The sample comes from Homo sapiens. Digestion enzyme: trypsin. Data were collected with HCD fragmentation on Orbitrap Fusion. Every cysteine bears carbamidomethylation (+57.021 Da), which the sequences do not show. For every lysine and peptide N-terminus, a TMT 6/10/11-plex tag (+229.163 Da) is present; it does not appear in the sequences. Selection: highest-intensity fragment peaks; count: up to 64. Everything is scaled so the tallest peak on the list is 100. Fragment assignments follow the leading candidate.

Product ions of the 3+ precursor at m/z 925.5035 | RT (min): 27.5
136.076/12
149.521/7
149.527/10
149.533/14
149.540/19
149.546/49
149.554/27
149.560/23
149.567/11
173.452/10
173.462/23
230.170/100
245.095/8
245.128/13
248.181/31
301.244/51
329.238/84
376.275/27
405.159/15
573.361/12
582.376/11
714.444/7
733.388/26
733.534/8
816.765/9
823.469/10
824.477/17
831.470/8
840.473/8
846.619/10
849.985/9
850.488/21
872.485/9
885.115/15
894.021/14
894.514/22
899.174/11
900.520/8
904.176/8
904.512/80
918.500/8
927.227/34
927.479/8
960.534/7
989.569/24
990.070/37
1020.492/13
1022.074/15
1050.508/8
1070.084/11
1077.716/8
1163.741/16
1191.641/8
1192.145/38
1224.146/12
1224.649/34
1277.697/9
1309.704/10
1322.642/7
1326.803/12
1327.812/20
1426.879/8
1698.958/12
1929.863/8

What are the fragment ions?
- y1 +K, 376.275
- y2 +K, 733.534
- y3 +I, 846.619
- y6 +STE, 1163.741
- y6(2+), 582.376
- y7 +Y, 1326.803
- y11, 1698.958
- y11(2+), 849.985
- b1 +V, 329.238
- b3 +PF, 573.361
- b4 +C, 733.388
- a1, 301.244
- p-64(3+), 904.176
- int. PFC, 405.159
- imm. Y, 136.076
- tag ion, 230.170

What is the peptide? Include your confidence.
VPFCPM[Oxidation]VGSEVYSTEIKK
P(correct): 99%